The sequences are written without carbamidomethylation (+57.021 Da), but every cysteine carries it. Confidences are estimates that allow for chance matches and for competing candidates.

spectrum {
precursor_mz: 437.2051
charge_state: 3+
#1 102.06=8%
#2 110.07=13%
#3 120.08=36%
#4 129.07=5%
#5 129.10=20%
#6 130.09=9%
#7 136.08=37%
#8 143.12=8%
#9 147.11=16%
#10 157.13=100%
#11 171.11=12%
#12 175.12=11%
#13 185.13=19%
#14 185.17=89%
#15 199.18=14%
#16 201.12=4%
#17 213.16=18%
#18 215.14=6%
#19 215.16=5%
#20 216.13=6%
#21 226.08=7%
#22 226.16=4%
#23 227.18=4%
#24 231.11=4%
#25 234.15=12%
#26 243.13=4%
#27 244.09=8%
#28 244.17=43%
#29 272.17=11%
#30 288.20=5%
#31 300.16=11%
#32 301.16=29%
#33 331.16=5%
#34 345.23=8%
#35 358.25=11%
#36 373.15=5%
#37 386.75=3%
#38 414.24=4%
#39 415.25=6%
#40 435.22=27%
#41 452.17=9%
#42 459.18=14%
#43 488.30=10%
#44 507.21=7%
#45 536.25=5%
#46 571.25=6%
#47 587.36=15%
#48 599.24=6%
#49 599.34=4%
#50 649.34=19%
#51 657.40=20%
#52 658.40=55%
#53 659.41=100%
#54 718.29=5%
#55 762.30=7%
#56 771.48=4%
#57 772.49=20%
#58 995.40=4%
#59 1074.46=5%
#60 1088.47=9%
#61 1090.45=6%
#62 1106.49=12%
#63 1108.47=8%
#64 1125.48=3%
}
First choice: AIENFYISNSK plus an aluminium ion in place of three protons (+23.958 Da), site not determined - 90%
Interpreted peaks: y1 +K 147.11 | y2 +S 234.15 | y4 +SN 435.22 | y9 1125.48 | b2 +AI 185.13 | b4 +E(al)N 452.17 | b5 +F 599.24 | b6 +Y 762.30 | y1-H2O 129.10 | y1-NH3 130.09 | y2-H2O 216.13 | y3-NH3 331.16 | a2 157.13 | a5 571.25 | Imm-F 120.08 | Imm-Y 136.08

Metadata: Biological source: Enterobacter cloacae. The protease here was trypsin. Spectra were acquired on Q Exactive Plus. These are deconvoluted peaks, so an ion of higher charge, the precursor included, can appear at its 1+ m/z.